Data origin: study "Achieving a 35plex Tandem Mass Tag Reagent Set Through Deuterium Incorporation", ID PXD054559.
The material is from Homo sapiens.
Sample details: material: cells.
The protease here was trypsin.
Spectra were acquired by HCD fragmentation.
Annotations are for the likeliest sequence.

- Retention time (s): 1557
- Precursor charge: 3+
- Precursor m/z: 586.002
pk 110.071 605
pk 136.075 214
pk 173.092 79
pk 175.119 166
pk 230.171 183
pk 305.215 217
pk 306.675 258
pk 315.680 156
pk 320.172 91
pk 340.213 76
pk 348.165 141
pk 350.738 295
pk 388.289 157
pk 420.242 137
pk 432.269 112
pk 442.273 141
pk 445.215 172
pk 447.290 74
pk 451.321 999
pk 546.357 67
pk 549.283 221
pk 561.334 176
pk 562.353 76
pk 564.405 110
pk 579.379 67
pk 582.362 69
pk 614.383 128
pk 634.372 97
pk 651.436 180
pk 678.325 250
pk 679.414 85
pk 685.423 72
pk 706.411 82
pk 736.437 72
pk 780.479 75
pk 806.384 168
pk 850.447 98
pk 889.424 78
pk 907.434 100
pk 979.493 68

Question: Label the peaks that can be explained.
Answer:
m/z 451.321: y1
m/z 110.071: H immonium
m/z 306.675: b3-H2O++
m/z 305.215: whole tag
m/z 136.075: Y immonium
m/z 315.680: b3++
m/z 442.273: b1
m/z 614.383: y2
m/z 685.423: y3

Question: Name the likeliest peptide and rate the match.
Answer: (tmtpro)-HSTLVNDAYK(tmtpro)
Confidence: almost certain, 98%
Lower-ranked matches: none close

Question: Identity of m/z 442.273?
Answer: The ion b1 gives the peak at m/z 442.273; it corresponds to the first residue (H), charge 1+.